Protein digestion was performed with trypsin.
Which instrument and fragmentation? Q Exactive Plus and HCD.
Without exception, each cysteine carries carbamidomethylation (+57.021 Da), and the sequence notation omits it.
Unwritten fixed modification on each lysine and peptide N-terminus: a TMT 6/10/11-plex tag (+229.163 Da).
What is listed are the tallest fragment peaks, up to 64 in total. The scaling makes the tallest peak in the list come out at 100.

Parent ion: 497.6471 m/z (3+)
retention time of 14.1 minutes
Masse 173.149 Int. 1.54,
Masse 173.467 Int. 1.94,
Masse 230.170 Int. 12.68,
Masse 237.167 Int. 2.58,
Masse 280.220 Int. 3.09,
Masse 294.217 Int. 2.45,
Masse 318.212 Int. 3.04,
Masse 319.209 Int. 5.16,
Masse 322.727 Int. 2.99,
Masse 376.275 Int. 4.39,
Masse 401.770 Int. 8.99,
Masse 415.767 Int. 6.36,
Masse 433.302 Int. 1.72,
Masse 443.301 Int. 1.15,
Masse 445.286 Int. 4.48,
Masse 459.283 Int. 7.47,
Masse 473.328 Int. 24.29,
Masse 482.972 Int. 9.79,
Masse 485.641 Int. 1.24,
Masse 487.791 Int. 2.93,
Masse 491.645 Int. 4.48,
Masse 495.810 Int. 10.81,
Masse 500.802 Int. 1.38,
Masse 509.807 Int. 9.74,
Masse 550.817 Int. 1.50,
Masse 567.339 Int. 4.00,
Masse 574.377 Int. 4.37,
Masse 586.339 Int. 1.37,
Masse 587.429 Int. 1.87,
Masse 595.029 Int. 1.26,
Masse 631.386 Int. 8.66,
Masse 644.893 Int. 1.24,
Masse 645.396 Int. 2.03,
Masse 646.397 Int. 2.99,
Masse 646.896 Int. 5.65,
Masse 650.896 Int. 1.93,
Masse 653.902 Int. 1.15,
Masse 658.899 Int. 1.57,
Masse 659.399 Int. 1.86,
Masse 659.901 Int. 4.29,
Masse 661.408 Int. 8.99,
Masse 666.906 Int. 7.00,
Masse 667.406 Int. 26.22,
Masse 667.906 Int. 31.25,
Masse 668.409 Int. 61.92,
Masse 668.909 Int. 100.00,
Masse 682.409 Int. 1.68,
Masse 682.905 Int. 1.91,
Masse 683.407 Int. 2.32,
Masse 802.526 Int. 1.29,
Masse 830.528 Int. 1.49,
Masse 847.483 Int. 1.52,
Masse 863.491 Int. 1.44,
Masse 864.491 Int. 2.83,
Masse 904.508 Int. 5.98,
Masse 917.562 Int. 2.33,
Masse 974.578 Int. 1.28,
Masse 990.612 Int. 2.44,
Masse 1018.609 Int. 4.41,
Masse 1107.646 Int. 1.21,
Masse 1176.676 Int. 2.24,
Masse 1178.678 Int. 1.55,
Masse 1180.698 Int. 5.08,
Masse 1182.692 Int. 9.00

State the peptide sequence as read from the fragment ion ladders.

Precursor m/z 497.6471, charge 3+, neutral mass 1489.919 Da.

y ladder, read from the C-terminal end, beginning with water plus a proton (19.018):
y1 376.275: +357.257 = K(+229.16)
y2 473.328: +97.053 = P
y3 574.377: +101.049 = T
y4 661.408: +87.031 = S
y5 847.483: +186.075 = W
y6 904.508: +57.025 = G
From the last y ion up to MH+: 586.42 = K(+229.16) with the terminal +229.16

Reading from the N-terminal end, the b series starts at a proton (1.007):
b1 587.429: +586.422 = K(+229.16) with the terminal +229.16
b3 830.528: +243.099 = maybe D + Q, or E + N, or G + W; order not shown
b4 917.562: +87.034 = S
b5 1018.609: +101.047 = T
The gap from the last b ion to the whole peptide (MH+, less water) is 454.31, which corresponds to maybe K(+229.16) + P; order not shown

With a calculated mass of 1489.923 Da, KGWSTPK is the matched peptide.

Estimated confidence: 99%
Fragment matches:
m/z 230.17: whole tag
m/z 237.17: y2++
m/z 294.22: b1++
m/z 322.73: b2++
m/z 376.28: y1
m/z 415.77: b3++
m/z 459.28: b4++
m/z 473.33: y2
m/z 491.65: prec-H2O+++
m/z 500.80: b5-H2O++
m/z 509.81: b5++
m/z 574.38: y3
m/z 587.43: b1
m/z 661.41: y4
m/z 802.53: a3
m/z 830.53: b3
m/z 847.48: y5
m/z 904.51: y6
m/z 917.56: b4
m/z 990.61: a5
m/z 1018.61: b5